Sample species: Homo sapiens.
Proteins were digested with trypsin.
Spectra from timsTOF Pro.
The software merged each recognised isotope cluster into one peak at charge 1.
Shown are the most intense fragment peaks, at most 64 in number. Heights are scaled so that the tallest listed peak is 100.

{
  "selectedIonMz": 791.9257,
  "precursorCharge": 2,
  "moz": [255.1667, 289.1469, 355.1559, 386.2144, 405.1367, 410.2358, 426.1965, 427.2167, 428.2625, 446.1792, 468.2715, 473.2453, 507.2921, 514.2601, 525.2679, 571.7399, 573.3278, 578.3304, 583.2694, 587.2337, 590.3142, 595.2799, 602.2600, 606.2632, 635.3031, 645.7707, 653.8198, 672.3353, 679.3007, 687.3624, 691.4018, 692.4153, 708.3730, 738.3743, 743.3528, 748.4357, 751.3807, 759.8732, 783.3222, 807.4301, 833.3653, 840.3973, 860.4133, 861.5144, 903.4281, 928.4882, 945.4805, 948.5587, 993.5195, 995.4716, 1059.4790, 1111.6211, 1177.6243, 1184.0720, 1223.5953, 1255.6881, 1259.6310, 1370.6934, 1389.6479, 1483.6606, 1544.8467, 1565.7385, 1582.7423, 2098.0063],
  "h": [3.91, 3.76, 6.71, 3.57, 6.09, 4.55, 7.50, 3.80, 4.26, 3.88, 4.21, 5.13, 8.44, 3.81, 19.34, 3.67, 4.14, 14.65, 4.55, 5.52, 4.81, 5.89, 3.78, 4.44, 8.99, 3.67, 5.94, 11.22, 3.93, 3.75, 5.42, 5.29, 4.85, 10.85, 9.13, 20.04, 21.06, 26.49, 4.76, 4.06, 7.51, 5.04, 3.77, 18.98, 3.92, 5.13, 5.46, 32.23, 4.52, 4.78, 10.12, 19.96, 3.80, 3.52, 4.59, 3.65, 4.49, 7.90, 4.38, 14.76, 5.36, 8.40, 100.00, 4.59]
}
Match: LVDGSYSIGIANFVK (confident, 99%)
Elemental formula: C73H115N17O22
Error: -2.2 ppm
Cleavage: one end was not made by the enzyme
Residues the ladder does not order: L1-V2, G4-S5, N12-K15
Peak identities: 507.29 (y4) | 578.33 (y5) | 635.30 (b6) | 691.40 (y6) | 748.44 (y7) | 861.51 (y8) | 948.56 (y9) | 1111.62 (y10) | 1255.69 (y12) | 1370.69 (y13)